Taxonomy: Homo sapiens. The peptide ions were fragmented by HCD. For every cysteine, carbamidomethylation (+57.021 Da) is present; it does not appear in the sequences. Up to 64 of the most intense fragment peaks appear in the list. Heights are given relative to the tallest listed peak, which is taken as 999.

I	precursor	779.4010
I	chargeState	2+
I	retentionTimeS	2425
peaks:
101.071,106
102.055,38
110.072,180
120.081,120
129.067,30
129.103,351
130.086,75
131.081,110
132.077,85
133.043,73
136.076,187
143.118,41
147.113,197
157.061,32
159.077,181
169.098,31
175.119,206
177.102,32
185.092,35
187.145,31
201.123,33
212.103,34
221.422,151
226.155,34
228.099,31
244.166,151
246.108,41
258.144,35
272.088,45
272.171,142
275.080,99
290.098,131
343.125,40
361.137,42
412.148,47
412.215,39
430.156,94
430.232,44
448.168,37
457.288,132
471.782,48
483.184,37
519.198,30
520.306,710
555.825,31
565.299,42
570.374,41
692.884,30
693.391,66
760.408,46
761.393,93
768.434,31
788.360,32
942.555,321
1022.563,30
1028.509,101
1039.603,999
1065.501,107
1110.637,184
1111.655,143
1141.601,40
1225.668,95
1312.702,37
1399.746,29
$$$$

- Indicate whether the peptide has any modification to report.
  No modifications to list.

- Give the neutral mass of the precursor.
  That works out to 1556.787 Da: (m/z − 1.00728) × 2.

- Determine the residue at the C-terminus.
  The residue is arginine (R).

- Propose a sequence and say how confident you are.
  1. SASSDAPPFQLGKPR | 0.90

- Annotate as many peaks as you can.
  y1	175.119
y2	272.171
y4	457.288
y5	570.374
y8	942.555
y8 2+	471.782
y9	1039.603
y9 2+	520.306
y10	1110.637
y10 2+	555.825
y11	1225.668
y12	1312.702
y13	1399.746
b2	159.077
b3	246.108
b5	448.168
b3-H2O	228.099
b5-H2O	430.156
a2	131.081
int AP	169.098
int KP	226.155
int SSD-H2O	272.088
int SSD	290.098
int ASSD	361.137
imm Q	101.071
imm F	120.081

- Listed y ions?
  y1, y2, y4, y5, y8, y9, y10, y11, y12 and y13.

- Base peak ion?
  That's y9 at m/z 1039.603, in other words the last 9 residues (PPFQLGKPR), charge 1+.